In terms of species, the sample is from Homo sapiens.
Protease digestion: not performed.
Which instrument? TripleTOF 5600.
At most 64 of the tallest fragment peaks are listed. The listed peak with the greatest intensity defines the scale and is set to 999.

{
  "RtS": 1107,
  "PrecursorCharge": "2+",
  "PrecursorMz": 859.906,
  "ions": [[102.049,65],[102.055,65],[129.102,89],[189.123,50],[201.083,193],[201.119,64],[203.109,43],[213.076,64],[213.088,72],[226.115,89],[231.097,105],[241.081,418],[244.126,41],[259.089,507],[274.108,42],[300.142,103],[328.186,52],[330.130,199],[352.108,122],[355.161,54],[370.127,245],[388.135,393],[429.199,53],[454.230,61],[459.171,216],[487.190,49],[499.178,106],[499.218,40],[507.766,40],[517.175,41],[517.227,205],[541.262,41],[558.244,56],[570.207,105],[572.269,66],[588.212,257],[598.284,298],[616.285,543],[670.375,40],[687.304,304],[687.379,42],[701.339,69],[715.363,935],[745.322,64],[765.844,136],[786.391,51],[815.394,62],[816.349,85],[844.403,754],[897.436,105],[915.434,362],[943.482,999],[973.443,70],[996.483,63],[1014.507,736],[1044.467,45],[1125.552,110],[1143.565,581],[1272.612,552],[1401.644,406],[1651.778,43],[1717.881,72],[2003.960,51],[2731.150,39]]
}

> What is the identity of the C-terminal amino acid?
A, alanine.

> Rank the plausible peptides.
#1 GSEDKVVEVAEEEEVA 99%

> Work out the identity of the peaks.
* 943.482 = b9
* 715.363 = b7
* 844.403 = b8
* 1014.507 = b10
* 1143.565 = b11
* 1272.612 = b12
* 616.285 = b6
* 259.089 = int. EE
* 241.081 = int. EE-H2O
* 1401.644 = b13
* 388.135 = int. EEE
* 687.304 = y6-H2O
* 598.284 = b6-H2O
* 370.127 = int. EEE-H2O
* 459.171 = int. AEEE
* 517.227 = b5
* 330.130 = int. AEE
* 765.844 = b14^2+
* 1125.552 = b11-H2O
* 231.097 = int. EE-CO
* 701.339 = b13^2+
* 572.269 = b11^2+
* 102.055 = immonium E
* 996.483 = b10-H2O
* 815.394 = b15^2+
* 558.244 = y5-H2O
* 429.199 = y4-H2O
* 328.186 = int. VVE
* 189.123 = y2
* 274.108 = b3
* 687.379 = a7
* 517.175 = int. EEEE
* 244.126 = int. DK
* 507.766 = b10^2+
* 499.218 = b5-H2O

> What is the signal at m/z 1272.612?
The signal at m/z 1272.612 corresponds to b12, namely the first 12 residues (GSEDKVVEVAEE), charge 1+.

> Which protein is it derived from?
Amyloid-beta precursor protein (APP, P05067), residues 220 to 235.

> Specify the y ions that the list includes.
y2.

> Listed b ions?
b3, b5, b6, b7, b8, b9, b10, b11, b12, b13, b14 and b15.